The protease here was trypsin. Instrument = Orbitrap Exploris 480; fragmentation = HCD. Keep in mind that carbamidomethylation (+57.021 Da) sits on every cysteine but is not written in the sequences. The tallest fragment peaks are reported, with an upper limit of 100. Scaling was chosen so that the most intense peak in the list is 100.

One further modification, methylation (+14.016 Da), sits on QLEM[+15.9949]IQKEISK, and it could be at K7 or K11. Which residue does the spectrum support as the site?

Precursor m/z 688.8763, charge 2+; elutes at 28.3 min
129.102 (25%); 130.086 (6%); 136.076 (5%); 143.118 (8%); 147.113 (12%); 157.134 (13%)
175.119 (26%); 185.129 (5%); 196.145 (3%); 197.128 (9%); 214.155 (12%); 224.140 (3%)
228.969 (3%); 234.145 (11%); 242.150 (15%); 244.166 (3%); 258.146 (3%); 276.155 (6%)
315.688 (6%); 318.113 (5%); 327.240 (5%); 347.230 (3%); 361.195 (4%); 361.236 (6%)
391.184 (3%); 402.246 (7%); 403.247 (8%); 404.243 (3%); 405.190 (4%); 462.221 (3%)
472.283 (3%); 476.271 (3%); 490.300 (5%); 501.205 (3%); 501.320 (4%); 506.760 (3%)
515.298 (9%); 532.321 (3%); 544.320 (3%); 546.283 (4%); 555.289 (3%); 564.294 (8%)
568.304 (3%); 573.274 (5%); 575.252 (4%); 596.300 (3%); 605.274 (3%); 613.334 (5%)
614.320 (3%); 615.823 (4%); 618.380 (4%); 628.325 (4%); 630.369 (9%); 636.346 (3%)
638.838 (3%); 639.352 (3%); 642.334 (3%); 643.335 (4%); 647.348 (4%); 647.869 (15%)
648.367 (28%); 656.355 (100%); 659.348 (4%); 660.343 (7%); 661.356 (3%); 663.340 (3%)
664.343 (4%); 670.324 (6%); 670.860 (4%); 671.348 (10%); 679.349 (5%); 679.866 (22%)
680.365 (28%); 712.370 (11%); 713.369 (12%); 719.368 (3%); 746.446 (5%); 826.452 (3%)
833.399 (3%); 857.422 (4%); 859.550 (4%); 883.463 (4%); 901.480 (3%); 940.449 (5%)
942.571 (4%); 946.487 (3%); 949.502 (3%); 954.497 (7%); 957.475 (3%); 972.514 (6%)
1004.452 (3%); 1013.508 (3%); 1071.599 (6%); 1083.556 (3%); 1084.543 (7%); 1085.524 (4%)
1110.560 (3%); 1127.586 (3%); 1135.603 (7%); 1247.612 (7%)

Ion evidence (y(1) at 147.113, y(2) at 234.145 and b(10) 2+ at 615.823) fits K7, not K11. The modification is placed on K7, which gives QLEM[+15.9949]IQK[+14.0157]EISK.

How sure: 90%
What each peak is: 129.102 is y(1)-H2O; 130.086 is y(1)-NH3; 147.113 is y(1); 214.155 is a(2); 224.140 is b(2)-H2O; 234.145 is y(2); 242.150 is b(2); 347.230 is y(3); 476.271 is y(4); 501.205 is b(4)-NH3; 506.760 is b(8)-H2O 2+; 568.304 is y(9) 2+; 615.823 is b(10) 2+; 618.380 is y(5); 679.866 is precursor-H2O 2+; 680.365 is precursor-NH3 2+; 746.446 is y(6); 883.463 is b(7)-H2O; 901.480 is b(7); 1071.599 is y(9)-CH4SO; 1135.603 is y(9)